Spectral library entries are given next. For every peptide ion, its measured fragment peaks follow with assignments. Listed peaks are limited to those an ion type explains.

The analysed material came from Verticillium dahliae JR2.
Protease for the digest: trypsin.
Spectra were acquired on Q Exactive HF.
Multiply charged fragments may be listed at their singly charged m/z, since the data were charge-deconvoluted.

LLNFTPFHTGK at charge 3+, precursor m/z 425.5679
110.0715 10 imm. H
120.0811 100 imm. F
129.1022 11 y1-H2O
130.0866 5 y1-NH3
147.1126 6 y1
199.1806 53 a2
204.1338 2 y2
221.1271 5 int. FT-CO
227.1766 11 b2
228.1336 9 int. LN
234.1238 27 int. NF-CO
239.1140 13 int. HT
249.1235 5 int. FT
262.1187 14 int. NF
305.1810 9 y3
334.6782 2 y6-H2O^2
343.6849 12 y6^2
363.1663 5 int. NFT
382.1876 3 int. PFH
385.2048 2 y7-H2O^2
442.2398 11 y4
483.2346 3 int. TPFH
516.2457 3 y9-NH3^2
536.2840 9 b9^2
589.3073 6 y5
668.3515 6 y6-H2O
686.3622 44 y6
769.3938 2 y7-H2O
787.4114 16 y7
934.4837 2 y8
ID confidence: 99%

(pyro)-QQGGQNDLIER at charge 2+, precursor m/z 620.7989
86.0971 18 imm. L/I
87.0554 5 imm. N
101.0714 14 imm. Q
102.0553 3 imm. E
115.0506 14 int. GG
158.0925 5 y1-NH3
175.1192 70 y1
186.0874 9 int. QG
212.1029 14 a2
222.0875 7 b2-H2O
223.0716 7 b2-NH3
240.0981 43 b2
243.1088 28 int. QN
269.1241 5 a3
280.0932 9 b3-NH3
286.1508 8 y2-H2O
287.1335 5 y2-NH3
297.1193 45 b3
304.1616 100 y2
326.1450 7 a4
337.1127 6 b4-NH3
343.1609 5 int. NDL
354.1406 28 b4
358.1355 4 int. QND
371.1666 19 int. QGGQ
399.2335 3 y3-H2O
417.2461 77 y3
465.1718 5 b5-NH3
482.1992 17 b5
530.3301 52 y4
596.2416 4 b6
611.7897 3 precursor-H2O^2
645.3585 48 y5
693.2563 4 b7-H2O
694.2449 10 b7-NH3
711.2690 22 b7
741.3821 4 y6-H2O
742.3727 17 y6-NH3
759.4005 90 y6
869.4409 15 y7-H2O
870.4330 17 y7-NH3
887.4601 11 y7
944.4815 9 y8
984.4775 8 y9-NH3
1001.5033 24 y9
ID confidence: 99%

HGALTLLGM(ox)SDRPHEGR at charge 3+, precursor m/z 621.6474
167.0930 13 a2
175.1195 4 y1
195.0878 55 b2
232.1404 29 y2
248.1139 16 b3-H2O
266.1255 21 b3
379.2071 5 b4
595.2933 14 y5
615.9748 5 precursor-NH3^3
710.8669 16 y13-CH4SO^2
742.8611 5 y13^2
751.3939 22 y6
1533.8134 24 y14-CH4SO
1604.8477 36 y15-CH4SO
1661.8763 100 y16-CH4SO
1668.8450 13 y15
1725.8749 46 y16
1862.9268 76 precursor
ID confidence: 99%

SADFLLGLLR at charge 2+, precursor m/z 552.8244
86.0971 9 imm. L/I
120.0811 17 imm. F
131.0817 62 a2
158.0925 2 y1-NH3
159.0766 48 b2
175.1192 21 y1
187.0714 2 int. AD
199.1803 2 int. LL-CO
227.1751 1 int. LL
233.1652 8 int. FL-CO
235.1080 21 int. DF-CO
256.0929 2 b3-H2O
261.1597 7 int. FL
263.1030 16 int. DF
271.1769 6 y2-NH3
274.1033 71 b3
284.1969 5 int. LLG
288.2029 8 y2
334.1389 4 int. ADF
393.1766 16 a4
397.2816 2 int. LLGL
401.2867 7 y3
403.1605 6 b4-H2O
421.1716 13 b4
441.2803 3 y4-NH3
458.3086 87 y4
506.2621 5 a5
516.2447 5 b5-H2O
534.2553 7 b5
571.3931 100 y5
684.4772 63 y6
831.5452 39 y7
946.5730 53 y8
ID confidence: 99%

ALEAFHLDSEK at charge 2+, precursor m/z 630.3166
102.0554 8 imm. E
110.0717 11 imm. H
120.0809 11 imm. F
129.1023 18 y1-H2O
130.0864 13 y1-NH3
147.1128 23 y1
157.1335 100 a2
173.0918 3 int. EA-CO
183.0769 2 int. EA-H2O
185.1285 60 b2
189.0874 1 int. SE-CO
201.0865 8 int. EA
215.1393 4 int. LE-CO
217.0818 2 int. SE
223.1552 1 int. HL-CO
243.1328 7 int. LE
251.1497 4 int. HL
258.1428 5 y2-H2O
276.1557 2 y2
285.1343 5 int. FH
314.1706 25 b3
356.1721 6 y6-NH3^2
363.1871 18 y3
366.1775 6 int. HLD
385.2070 7 b4
398.2151 3 int. FHL
453.2104 1 int. HLDS
469.2525 1 int. AFHL
478.2142 18 y4
485.2107 5 int. EAFH
513.2443 3 int. FHLD
591.2983 23 y5
641.3414 3 a6
669.3375 5 b6
710.3428 4 y6-H2O
728.3564 45 y6
782.4161 2 b7
875.4252 34 y7
897.4414 5 b8
946.4630 41 y8
1057.4933 28 y9-H2O
1075.5050 45 y9
1188.5955 10 y10
ID confidence: 99%

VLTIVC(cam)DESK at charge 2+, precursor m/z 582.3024
84.0812 10 imm. K-NH3
86.0971 59 imm. L/I
102.0551 3 imm. E
129.1023 15 y1-H2O
130.0865 4 y1-NH3
147.1129 6 y1
185.1650 100 a2
187.1441 40 int. LT-CO
197.1284 4 int. LT-H2O
213.1600 43 b2
215.1396 18 int. LT
234.1442 14 y2
296.1977 22 b3-H2O
314.2058 17 b3
345.1738 4 y3-H2O
363.1849 5 y3
375.1351 3 int. VC(cam)D
405.1084 3 int. C(cam)DE
409.2813 3 b4-H2O
478.2133 4 y4
638.2449 34 y5
737.3127 61 y6
850.3928 15 y7
951.4444 67 y8
ID confidence: 99%